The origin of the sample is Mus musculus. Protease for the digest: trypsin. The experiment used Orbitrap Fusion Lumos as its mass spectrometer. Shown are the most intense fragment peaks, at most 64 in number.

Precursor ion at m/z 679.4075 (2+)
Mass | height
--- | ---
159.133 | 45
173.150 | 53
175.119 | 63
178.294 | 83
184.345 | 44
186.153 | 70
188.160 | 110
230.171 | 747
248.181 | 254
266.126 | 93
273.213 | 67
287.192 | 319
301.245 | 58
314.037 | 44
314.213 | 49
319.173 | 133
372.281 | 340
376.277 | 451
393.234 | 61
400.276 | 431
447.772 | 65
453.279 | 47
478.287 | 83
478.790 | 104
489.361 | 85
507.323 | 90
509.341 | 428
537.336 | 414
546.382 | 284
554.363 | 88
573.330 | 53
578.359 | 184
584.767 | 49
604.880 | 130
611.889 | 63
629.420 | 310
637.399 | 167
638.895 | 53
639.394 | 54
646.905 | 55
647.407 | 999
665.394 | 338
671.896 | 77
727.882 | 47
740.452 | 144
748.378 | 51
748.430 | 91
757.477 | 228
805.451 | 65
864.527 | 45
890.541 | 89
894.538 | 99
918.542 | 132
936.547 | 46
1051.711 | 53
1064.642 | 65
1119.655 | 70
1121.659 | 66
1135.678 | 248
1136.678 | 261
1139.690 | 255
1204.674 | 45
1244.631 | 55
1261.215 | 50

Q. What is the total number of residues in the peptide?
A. It contains 8 residues.

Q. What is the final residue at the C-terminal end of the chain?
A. K, that is, lysine.

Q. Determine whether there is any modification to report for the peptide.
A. Yes, it bears a TMT 6/10/11-plex tag on the N-terminus, oxidation on M5 and a TMT 6/10/11-plex tag on K8.

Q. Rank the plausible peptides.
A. (+229.16)-GLHQM(+15.99)GIK(+229.16)
Assignment confidence: 0.99

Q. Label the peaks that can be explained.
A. 230.171 (cleaved tag), 287.192 (b1), 372.281 (a2), 376.277 (y1), 400.276 (b2), 489.361 (y2), 509.341 (a3), 537.336 (b3), 546.382 (y3), 629.420 (y4-CH4SO), 637.399 (a4), 647.407 (p-CH4SO++), 665.394 (b4), 748.430 (b5-CH4SO), 757.477 (y5-CH4SO), 805.451 (b6-CH4SO), 894.538 (y6-CH4SO), 918.542 (b7-CH4SO)

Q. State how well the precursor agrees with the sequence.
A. Taking 679.4049 as the calculated m/z, the error equals +3.8 ppm.

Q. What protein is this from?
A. Filamin-C (Flnc, Q8VHX6), residues 1833 to 1840.